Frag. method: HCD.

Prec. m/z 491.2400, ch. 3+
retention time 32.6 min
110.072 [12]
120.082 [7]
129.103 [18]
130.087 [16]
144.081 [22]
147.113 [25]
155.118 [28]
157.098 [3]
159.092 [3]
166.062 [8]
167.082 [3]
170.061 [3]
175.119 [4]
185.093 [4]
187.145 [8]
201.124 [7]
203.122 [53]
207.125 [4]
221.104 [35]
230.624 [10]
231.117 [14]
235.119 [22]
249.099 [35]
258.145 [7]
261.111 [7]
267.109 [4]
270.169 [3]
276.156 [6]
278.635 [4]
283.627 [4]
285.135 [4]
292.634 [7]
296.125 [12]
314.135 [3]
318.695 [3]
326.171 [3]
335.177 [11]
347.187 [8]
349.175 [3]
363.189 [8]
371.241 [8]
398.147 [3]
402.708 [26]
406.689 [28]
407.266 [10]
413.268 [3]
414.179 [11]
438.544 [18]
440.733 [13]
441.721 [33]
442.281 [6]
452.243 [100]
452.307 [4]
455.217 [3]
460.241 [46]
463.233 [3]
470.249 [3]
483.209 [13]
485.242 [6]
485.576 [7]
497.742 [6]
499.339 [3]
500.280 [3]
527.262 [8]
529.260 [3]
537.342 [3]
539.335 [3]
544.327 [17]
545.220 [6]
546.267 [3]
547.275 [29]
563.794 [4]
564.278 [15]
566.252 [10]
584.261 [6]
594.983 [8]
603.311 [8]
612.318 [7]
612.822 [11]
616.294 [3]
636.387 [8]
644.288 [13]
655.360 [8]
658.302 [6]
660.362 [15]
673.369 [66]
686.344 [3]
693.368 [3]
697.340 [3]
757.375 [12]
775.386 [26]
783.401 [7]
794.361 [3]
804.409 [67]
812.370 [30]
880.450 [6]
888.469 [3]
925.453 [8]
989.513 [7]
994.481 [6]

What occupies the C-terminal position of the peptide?
Lysine, i.e. K.

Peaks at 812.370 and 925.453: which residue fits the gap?
The gap comes to 113.083. The residue that fits is leucine or isoleucine (L/I), residue mass 113.084.

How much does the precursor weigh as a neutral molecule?
First m/z − 1.00728, then × 3: 1470.698 Da.

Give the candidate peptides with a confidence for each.
(pyro)-QHPHTLDLSPSEK
Match confidence: 0.90

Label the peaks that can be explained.
y4 (460.241), a2 (221.104), b2 (249.099), b7 (812.370), y5 (547.275), b7++ (406.689), y7 (775.386), y1 (147.113), y1-H2O (129.103), y1-NH3 (130.087), PHTLD internal (564.278), y6 (660.362), b4 (483.209), y7-H2O (757.375), immonium H (110.072), PSE-H2O internal (296.125), y11++ isotope (612.822), y4++ (230.624), b5-H2O (566.252), b8 (925.453), y3 (363.189), y11-H2O++ (603.311), b5++ (292.634), precursor-NH3+++ (485.576), y11++ (612.318), y2-H2O (258.145), y9 (989.513), precursor-H2O+++ (485.242), b5 (584.261), b9-H2O (994.481), y2 (276.156), b9-H2O++ (497.742), b5-H2O++ (283.627), y10++ (563.794), b10-H2O++ (546.267), y8 (888.469), b6++ (349.175), b7-H2O (794.361), PSE internal (314.135), a4 (455.217), b6 (697.340), y5-H2O (529.260), b8++ (463.233)

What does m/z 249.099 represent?
m/z 249.099 represents b2, namely the first 2 residues (QH), charge 1+.

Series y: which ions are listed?
y1, y2, y3, y4, y5, y6, y7, y8, y9, y10 and y11.

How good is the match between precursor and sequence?
Calculated m/z: 491.2440; error: -8.2 ppm.

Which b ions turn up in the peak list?
b2, b4, b5, b6, b7 and b8.